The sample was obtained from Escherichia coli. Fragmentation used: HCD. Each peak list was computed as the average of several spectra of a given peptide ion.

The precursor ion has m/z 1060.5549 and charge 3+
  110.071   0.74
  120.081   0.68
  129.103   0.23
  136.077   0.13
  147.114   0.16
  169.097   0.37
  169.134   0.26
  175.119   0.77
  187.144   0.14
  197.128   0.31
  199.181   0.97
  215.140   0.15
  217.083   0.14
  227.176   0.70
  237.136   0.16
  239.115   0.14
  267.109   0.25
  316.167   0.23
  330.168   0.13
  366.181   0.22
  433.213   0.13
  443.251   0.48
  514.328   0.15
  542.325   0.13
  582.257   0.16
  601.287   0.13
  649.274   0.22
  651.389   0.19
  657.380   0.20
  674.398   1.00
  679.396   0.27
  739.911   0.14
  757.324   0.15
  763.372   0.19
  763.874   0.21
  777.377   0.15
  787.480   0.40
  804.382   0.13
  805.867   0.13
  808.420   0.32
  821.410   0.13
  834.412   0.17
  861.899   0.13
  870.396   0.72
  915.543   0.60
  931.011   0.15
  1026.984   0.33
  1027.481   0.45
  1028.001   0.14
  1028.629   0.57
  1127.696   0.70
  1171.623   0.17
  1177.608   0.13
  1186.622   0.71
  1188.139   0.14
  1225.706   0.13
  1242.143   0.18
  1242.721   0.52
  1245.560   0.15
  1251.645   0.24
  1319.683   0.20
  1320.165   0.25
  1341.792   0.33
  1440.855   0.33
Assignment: IITDVHEPSQAQPVADVVDVIQLPAFLAR and a potassium ion in place of a proton (+37.956 Da), position not fixed by the fragments
Estimated probability: 99%
Also possible: -
Source protein: 2-dehydro-3-deoxyphosphooctonate aldolase (kdsA, P0A715)
Residues: 92-120
Assignments:
110.07  immonium H
120.08  immonium F
169.10  internal PA
169.13  internal PV-CO
175.12  y1
187.14  internal IT-CO
197.13  internal PV
199.18  a2
215.14  internal IT
217.08  internal TD
227.18  b2
237.14  internal VH
239.12  internal HE-CO
267.11  internal HE
316.17  internal PAF
330.17  internal ITD
366.18  internal VHE
443.25  b4
514.33  a5
542.33  b5
657.38  y6-NH3
674.40  y6
787.48  y7
808.42  b7
861.90  b16-NH3++
870.40  b16++
915.54  y8
931.01  y17++
1026.98  b19++
1027.48  b19++ isotope
1028.63  y9
1127.70  y10
1177.61  y22-H2O++
1186.62  y22++
1225.71  y11-NH3
1242.14  y23-H2O++
1242.72  y11
1341.79  y12
1440.86  y13